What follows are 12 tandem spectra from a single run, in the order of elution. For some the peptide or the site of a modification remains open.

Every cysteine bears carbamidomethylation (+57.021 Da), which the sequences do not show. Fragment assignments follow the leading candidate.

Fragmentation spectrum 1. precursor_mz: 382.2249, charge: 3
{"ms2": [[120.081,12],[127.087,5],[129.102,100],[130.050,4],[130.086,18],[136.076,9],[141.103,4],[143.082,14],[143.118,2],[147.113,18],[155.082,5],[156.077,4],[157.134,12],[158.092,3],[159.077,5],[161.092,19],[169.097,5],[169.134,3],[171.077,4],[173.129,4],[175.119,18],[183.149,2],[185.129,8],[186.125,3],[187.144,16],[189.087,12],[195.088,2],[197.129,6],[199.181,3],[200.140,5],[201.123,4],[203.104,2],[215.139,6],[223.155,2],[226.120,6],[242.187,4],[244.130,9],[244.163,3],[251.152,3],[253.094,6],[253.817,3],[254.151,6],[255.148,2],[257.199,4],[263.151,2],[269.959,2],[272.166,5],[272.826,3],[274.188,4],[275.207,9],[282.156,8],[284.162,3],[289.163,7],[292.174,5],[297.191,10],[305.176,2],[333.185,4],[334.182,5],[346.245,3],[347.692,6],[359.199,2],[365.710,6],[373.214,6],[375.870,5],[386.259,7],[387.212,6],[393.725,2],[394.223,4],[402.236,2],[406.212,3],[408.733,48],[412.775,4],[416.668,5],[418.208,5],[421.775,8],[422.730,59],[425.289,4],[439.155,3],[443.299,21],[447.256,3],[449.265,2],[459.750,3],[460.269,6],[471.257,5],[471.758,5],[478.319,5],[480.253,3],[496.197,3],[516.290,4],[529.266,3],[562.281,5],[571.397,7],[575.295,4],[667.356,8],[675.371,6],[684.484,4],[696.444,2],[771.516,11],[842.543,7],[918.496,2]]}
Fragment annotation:
y1 147.113
y2 275.207
y4 447.256
y5 562.281
y6 675.371
y7^2 402.236
y8 918.496
y8^2 459.750
y9^2 516.290
y1-H2O 129.102
y1-NH3 130.086
y2-H2O 257.199
y3-NH3 373.214
y7-NH3^2 393.725
a2 199.181
Peptide call: ILDKIDGDKK
Confidence: fairly high
Calculated mass: 1143.6499 Da; Precursor error: +2.6 ppm; Intensity explained: 24%; Backbone bonds with an ion: 8 of 9; Protein: Cruciform DNA binding protein (CRP1, A0ABP0C382)

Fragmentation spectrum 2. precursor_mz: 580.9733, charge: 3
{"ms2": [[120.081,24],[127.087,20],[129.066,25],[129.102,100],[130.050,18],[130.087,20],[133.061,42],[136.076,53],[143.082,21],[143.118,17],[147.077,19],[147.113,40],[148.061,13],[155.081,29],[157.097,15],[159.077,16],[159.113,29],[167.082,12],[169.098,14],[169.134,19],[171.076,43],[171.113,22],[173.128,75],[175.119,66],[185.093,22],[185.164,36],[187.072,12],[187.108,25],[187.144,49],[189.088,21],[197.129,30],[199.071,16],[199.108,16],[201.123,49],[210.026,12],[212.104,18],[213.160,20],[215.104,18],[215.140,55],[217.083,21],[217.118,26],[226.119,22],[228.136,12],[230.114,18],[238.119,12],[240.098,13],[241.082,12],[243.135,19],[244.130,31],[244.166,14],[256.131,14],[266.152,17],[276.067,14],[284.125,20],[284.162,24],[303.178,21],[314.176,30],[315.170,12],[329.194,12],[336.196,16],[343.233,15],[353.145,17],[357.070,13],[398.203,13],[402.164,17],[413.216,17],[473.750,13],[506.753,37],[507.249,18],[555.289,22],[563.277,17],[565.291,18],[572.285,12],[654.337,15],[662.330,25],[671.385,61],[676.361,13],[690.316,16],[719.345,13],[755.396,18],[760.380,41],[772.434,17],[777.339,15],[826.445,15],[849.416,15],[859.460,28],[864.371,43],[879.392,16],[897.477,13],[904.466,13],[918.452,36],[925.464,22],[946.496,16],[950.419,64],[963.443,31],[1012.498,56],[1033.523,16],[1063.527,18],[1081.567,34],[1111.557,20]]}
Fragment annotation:
y1 175.119
y3 303.178
y10 925.464
y11 1012.498
y11^2 506.753
y12 1111.557
b2 215.140
y14-NH3^2 662.330
b2-H2O 197.129
b3-H2O 284.162
a2 187.144
Peptide call: LTSVQTVSGSGANHVGAR
Confidence: fairly high
Calculated mass: 1739.8915 Da; Precursor error: +3.8 ppm; Intensity explained: 17%; Backbone bonds with an ion: 6 of 17; Protein: Aspartate aminotransferase (SEUCBS140593_002980, A0ABP0BBZ6)

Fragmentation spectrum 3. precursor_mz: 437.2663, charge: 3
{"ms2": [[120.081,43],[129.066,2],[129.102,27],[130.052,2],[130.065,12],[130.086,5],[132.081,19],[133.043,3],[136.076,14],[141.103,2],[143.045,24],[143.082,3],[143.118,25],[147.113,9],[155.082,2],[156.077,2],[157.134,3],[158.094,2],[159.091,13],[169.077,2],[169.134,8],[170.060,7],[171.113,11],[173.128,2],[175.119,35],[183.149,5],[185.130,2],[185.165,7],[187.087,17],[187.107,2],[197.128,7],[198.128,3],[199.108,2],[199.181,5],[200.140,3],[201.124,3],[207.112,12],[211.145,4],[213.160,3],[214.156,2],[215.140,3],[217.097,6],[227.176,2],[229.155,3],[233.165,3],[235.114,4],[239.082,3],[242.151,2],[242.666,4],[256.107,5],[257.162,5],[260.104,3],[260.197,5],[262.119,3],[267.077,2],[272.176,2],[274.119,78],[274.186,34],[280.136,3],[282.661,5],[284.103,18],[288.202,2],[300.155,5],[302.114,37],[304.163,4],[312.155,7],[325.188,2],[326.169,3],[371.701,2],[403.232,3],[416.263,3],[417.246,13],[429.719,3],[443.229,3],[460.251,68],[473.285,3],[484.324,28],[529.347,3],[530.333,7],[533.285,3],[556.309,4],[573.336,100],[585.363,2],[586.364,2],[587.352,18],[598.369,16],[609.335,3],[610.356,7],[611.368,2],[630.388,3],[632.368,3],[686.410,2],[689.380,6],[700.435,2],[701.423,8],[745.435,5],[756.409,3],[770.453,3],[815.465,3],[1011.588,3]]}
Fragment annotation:
y1 175.119
y2 304.163
y3 417.246
y4 530.333
y5 587.352
y6 700.435
y7 815.465
y9 1011.588
b2 171.113
b6 610.356
y1-NH3 158.094
b3-H2O^2 141.103
a2 143.118
Peptide call: VAKPVDIGLLER
Confidence: fairly high
Calculated mass: 1308.7765 Da; Precursor error: +0.4 ppm; Intensity explained: 14%; Backbone bonds with an ion: 9 of 11; Protein: Transcription initiation at TATA-containing promoter protein (BDF1, A0ABP0BKR8)

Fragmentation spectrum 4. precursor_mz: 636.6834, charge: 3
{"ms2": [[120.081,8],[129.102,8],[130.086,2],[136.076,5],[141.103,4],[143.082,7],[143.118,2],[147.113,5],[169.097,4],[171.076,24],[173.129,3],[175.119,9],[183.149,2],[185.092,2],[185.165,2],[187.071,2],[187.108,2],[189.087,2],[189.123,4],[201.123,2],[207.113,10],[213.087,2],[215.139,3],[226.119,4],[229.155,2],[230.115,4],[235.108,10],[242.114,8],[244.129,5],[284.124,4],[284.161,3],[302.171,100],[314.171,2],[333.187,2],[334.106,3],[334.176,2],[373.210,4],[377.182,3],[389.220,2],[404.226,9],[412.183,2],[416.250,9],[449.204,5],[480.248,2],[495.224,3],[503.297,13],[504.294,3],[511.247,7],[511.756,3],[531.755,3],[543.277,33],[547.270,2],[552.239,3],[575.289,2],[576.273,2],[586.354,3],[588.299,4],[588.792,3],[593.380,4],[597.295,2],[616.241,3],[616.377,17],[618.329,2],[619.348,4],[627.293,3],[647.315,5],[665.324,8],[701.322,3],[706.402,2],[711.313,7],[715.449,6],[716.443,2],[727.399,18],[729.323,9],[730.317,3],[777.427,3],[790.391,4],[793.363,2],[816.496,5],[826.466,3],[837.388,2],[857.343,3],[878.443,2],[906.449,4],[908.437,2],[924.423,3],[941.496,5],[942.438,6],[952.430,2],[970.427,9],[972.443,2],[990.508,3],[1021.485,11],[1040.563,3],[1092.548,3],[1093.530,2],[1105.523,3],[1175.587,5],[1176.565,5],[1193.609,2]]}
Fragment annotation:
y1 175.119
y3 333.187
y4 404.226
y5 503.297
y6 616.377
y7 715.449
y8 816.496
b6 706.402
b7 777.427
b7^2 389.220
b9^2 511.247
b10 1092.548
b11 1193.609
b11^2 597.295
b11-H2O 1175.587
b11-NH3 1176.565
b11-H2O^2 588.299
b11-NH3^2 588.792
a2 183.149
Peptide call: LPRPQNAEDATVLVASAR
Confidence: high
Calculated mass: 1907.0225 Da; Precursor error: +3.1 ppm; Intensity explained: 17%; Backbone bonds with an ion: 10 of 17; Protein: E1 ubiquitin-activating enzyme (UBA1, A0ABP0E656)
Probably mixed in: KVTSAVISVPSNFSDAQR (3+), giving b4 416.250, y5 576.273, b6 586.354, y7 837.388, y8 924.423

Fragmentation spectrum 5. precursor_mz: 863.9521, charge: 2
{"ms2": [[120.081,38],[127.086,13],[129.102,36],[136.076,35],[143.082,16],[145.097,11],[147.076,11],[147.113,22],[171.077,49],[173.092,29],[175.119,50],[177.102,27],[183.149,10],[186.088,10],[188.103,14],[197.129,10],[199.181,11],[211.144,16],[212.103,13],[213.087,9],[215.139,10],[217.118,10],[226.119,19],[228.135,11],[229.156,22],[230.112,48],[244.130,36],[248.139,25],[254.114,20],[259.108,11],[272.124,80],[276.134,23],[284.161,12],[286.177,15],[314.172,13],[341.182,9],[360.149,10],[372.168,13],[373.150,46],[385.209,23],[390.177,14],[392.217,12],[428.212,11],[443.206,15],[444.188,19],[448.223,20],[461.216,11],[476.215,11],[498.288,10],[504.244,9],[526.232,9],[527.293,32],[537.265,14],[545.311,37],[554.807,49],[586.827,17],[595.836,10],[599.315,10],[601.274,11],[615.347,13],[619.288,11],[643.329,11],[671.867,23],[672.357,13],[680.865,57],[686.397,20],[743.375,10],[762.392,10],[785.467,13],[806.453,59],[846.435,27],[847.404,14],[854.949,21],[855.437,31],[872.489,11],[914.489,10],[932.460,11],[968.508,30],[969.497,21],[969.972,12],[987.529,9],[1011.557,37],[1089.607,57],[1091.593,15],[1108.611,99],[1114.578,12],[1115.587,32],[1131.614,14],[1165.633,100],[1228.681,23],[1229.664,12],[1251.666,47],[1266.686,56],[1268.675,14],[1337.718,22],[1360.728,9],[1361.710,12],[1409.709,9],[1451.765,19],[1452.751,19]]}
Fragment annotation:
y1 175.119
y5 615.347
y6 686.397
y7 785.467
y8 914.489
y9 1011.557
y10 1108.611
y10^2 554.807
y11 1165.633
y12 1266.686
y13 1337.718
y14 1451.765
b2 276.134
b3 390.177
b4 461.216
b6 619.288
y10-NH3 1091.593
b2-NH3 259.108
b3-H2O 372.168
b3-NH3 373.150
b4-H2O 443.206
b4-NH3 444.188
b6-H2O 601.274
a2 248.139
precursor-H2O^2 854.949
precursor-NH3^2 855.437
int(ATG-H2O) 212.103
int(ATG) 230.112
int(EVAQ) 428.212
imm(F) 120.081
Peptide call: QFNATGPPEVAQQALR
Confidence: high
Calculated mass: 1725.8798 Da; Precursor error: +5.7 ppm; Intensity explained: 38%; Backbone bonds with an ion: 11 of 15

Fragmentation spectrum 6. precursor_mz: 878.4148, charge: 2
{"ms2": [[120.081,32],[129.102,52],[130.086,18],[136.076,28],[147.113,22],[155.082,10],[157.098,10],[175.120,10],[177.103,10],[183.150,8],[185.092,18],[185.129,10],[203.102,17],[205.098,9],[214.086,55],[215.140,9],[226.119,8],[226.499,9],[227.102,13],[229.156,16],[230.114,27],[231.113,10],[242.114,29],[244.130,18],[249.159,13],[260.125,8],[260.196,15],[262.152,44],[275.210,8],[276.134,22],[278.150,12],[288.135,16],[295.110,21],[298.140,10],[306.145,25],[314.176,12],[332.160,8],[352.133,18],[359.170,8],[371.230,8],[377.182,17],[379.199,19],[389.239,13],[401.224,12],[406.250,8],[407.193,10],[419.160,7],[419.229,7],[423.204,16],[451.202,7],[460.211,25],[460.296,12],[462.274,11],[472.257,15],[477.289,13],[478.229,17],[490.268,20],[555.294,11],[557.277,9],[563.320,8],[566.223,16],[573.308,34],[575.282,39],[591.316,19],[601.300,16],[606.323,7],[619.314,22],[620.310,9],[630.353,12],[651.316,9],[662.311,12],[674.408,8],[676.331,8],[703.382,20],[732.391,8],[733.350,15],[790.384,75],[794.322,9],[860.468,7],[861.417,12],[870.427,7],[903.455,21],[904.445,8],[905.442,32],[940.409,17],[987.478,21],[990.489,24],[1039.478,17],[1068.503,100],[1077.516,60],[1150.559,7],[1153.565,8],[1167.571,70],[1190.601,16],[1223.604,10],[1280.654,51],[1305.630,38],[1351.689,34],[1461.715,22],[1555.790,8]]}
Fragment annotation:
y1 175.120
y2 262.152
y3 377.182
y4 478.229
y5 575.282
y6 676.331
y7 733.350
y8 790.384
y9 903.455
y10 990.489
y11 1077.516
y12 1190.601
y13 1305.630
y15 1461.715
b2 295.110
b3 352.133
b4 451.202
b5 566.223
y3-H2O 359.170
y4-H2O 460.211
y5-H2O 557.277
b2-CH4SO 231.113
b3-CH4SO 288.135
a4 423.204
int(M(ox)GVD) 419.160
imm(F) 120.081
Peptide call: FM(ox)GVDISSIGGTPTDSR
Confidence: high
Calculated mass: 1754.8145 Da; Precursor error: +0.3 ppm; Intensity explained: 31%; Backbone bonds with an ion: 15 of 16; Protein: Pheromone-processing carboxypeptidase KEX1 (KEX1, A0ABP0B6U4)

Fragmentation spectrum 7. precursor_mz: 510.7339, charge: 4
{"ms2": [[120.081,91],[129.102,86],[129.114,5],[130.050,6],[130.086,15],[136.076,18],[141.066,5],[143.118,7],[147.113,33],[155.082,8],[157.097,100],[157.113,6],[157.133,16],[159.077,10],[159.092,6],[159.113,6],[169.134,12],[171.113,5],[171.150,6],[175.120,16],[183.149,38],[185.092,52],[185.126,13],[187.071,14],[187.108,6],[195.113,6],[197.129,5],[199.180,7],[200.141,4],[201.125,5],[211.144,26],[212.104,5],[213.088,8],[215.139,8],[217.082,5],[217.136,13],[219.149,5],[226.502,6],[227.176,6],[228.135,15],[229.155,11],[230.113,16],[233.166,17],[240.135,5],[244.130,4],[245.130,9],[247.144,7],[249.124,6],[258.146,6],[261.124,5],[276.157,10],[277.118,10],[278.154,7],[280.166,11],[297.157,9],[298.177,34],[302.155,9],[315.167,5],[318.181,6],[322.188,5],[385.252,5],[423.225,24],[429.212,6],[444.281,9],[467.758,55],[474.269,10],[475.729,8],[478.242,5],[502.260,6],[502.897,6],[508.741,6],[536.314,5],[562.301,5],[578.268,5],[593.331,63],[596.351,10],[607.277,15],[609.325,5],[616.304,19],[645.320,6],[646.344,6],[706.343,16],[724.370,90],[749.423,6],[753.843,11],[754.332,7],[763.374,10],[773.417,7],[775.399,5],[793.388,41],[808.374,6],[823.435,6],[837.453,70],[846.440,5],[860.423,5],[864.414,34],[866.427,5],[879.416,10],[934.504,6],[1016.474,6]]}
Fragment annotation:
y1 175.120
y2 322.188
y5 645.320
y6 808.374
y7 879.416
y8 1016.474
y8^2 508.741
y12^2 753.843
y12^3 502.897
b3 318.181
b4-H2O 429.212
a2 233.166
imm(F) 120.081
imm(R) 129.114
imm(Y) 136.076
Peptide call: LFGESPDMFHAYHEGFR
Confidence: fairly high
Calculated mass: 2038.8996 Da; Precursor error: +3.4 ppm; Intensity explained: 14%; Backbone bonds with an ion: 8 of 16

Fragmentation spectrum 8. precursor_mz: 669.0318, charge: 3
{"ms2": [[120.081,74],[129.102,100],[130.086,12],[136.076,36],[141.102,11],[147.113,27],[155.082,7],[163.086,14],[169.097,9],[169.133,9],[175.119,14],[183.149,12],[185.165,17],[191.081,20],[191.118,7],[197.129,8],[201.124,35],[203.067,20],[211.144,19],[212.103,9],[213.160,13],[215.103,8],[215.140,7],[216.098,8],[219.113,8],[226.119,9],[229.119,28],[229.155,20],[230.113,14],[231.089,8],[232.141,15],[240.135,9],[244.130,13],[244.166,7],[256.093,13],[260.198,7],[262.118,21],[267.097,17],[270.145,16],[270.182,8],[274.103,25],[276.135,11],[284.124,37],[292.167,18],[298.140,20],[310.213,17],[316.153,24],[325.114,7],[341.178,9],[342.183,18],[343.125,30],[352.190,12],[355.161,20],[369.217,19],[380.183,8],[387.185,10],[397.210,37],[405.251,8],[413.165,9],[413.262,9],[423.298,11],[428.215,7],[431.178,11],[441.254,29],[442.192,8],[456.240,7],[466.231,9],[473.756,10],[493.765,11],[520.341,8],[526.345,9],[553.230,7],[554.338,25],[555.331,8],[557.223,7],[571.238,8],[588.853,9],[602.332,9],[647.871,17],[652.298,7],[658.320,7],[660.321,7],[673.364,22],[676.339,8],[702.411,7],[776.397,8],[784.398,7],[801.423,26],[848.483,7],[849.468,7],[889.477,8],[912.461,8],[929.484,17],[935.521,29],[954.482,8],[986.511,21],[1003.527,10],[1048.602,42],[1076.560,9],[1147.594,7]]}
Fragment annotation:
y1 147.113
y7 702.411
y9^2 473.756
y10 1003.527
b2 213.160
b7 776.397
b8 889.477
y1-H2O 129.102
y1-NH3 130.086
y4-NH3^2 201.124
y9-NH3 929.484
y10-NH3 986.511
a2 185.165
imm(Y) 136.076
Peptide call: IVSQYANLLGPM(ox)AVNAVTK
Confidence: fairly high
Calculated mass: 2004.0714 Da; Precursor error: +1.1 ppm; Intensity explained: 21%; Backbone bonds with an ion: 7 of 18

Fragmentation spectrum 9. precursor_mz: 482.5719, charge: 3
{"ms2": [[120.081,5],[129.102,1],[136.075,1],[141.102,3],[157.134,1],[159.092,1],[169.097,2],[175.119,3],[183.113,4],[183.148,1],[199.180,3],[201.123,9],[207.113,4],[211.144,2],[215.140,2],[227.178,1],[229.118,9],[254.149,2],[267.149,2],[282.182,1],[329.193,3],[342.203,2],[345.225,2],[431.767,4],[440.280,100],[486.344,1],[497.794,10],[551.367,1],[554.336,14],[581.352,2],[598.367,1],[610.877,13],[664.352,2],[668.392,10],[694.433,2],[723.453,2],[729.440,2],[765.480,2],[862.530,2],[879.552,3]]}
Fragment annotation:
y1 175.119
y3 345.225
imm(F) 120.081
imm(W) 159.092
Peptide call: EWFHLECVGLR
Confidence: low

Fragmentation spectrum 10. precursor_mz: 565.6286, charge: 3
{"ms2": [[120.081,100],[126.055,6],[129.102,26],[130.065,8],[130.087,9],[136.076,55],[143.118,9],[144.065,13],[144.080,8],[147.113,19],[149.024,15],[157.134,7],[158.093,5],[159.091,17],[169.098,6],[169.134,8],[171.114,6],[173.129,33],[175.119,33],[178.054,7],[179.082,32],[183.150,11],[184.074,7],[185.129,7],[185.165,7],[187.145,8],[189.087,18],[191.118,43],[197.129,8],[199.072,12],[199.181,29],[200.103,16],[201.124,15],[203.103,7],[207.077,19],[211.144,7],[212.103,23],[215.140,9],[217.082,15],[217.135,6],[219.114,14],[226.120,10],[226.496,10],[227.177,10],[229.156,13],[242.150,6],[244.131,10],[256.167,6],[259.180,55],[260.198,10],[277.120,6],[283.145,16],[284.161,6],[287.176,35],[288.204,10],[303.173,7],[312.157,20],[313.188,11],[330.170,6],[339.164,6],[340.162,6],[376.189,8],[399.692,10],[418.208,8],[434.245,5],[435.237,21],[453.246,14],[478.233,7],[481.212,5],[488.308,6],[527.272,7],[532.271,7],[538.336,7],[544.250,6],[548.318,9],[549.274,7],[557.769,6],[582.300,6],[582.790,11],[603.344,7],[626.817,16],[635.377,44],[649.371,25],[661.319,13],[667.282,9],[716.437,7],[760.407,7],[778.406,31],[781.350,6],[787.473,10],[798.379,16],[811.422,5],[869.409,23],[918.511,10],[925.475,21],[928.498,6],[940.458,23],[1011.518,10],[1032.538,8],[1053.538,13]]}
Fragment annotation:
y1 175.119
y2 288.204
y4 532.271
y5 661.319
y6 798.379
y6^2 399.692
y7 869.409
y8 940.458
y9 1053.538
y9^2 527.272
y11^2 626.817
b2 217.082
b3 330.170
b11^2 582.300
y1-NH3 158.093
y6-NH3 781.350
y10-NH3^2 582.790
b2-H2O 199.072
b3-H2O 312.157
a2 189.087
Peptide call: DTLIAQLAAHEDELR
Confidence: high
Calculated mass: 1693.8635 Da; Precursor error: +0.3 ppm; Intensity explained: 19%; Backbone bonds with an ion: 11 of 14; Protein: Nucleolar protein 9 (NOP9, A0ABP0BBV3)

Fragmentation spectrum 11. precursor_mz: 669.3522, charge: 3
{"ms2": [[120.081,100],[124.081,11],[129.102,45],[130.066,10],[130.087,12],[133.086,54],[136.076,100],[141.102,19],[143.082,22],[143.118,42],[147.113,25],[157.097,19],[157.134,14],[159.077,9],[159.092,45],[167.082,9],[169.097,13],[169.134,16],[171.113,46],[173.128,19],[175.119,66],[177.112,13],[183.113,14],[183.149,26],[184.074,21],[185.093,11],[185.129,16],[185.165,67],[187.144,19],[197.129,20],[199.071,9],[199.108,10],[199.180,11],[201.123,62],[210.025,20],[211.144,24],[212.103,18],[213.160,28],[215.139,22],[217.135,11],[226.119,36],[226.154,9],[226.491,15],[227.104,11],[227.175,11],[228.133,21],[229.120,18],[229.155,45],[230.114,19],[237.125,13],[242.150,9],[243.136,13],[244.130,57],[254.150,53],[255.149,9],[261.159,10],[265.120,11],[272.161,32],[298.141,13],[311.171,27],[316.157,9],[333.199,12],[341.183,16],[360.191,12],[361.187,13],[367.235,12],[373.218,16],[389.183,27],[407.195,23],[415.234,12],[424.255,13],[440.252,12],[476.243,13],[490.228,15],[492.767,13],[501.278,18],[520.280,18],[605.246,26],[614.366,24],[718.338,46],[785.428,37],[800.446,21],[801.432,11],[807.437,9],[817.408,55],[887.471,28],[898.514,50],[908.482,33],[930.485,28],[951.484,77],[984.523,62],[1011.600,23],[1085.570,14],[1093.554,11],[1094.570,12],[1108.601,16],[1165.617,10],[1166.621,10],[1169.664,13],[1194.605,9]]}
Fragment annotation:
y1 175.119
y3 373.218
y4 501.278
y5 614.366
y6 800.446
y7 887.471
y8 984.523
y8^2 492.767
y9 1085.570
b2 213.160
b4 415.234
y2-NH3 255.149
a2 185.165
int(LQTP) 440.252
imm(Y) 136.076
imm(W) 159.092
Peptide call: VIMALETYTPSWLQTPR
Confidence: high
Calculated mass: 2005.0343 Da; Precursor error: +0.2 ppm; Intensity explained: 22%; Backbone bonds with an ion: 10 of 16; Protein: Myosin type-2 heavy chain 1 (MYO2, A0ABP0AYC0)

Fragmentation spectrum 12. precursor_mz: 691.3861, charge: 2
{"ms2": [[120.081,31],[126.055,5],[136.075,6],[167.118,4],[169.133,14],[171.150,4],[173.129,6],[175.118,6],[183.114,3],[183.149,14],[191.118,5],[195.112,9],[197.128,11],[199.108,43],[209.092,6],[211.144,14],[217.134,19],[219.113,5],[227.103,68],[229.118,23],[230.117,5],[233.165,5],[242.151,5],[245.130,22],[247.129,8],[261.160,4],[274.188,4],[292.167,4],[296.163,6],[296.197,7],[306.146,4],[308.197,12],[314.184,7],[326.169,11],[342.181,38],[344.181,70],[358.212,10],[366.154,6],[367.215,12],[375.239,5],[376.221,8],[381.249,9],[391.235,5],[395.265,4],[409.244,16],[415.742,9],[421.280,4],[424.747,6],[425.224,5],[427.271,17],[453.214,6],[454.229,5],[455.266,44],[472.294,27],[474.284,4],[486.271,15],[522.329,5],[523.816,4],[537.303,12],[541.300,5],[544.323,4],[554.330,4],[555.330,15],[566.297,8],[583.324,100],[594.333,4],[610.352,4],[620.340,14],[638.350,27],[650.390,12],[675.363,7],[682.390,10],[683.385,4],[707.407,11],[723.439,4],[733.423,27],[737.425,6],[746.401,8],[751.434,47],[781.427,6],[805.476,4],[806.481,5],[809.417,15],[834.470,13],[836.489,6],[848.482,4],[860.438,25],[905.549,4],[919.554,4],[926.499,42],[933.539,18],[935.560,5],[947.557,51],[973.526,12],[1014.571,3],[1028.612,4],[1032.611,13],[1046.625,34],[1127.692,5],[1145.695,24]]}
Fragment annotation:
y1 175.118
y5 544.323
y6 675.363
y7 746.401
y8 860.438
y9 973.526
b3 296.163
b4 409.244
b5 522.329
b7 707.407
b4-H2O 391.235
a2 197.128
a4 381.249
precursor-H2O^2 682.390
Peptide call: (pyro)-QLALLNAMNLAAR
Confidence: fairly high
Calculated mass: 1380.7548 Da; Precursor error: +2.1 ppm; Intensity explained: 10%; Backbone bonds with an ion: 7 of 12

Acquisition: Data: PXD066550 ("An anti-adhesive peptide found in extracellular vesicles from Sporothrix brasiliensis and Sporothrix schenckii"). The sample was prepared from Sporothrix sp. EVs lyophilized, bead-lysed in 8 M urea, reduced (DTT), alkylated (iodoacetamide), trypsin-digested, stage-tip desalted; nanoLC C18 90-min gradient on Orbitrap Exploris 480, DDA with HCD. The peptides result from digestion with trypsin. Fragment spectra were generated by HCD and measured on Orbitrap Exploris 480.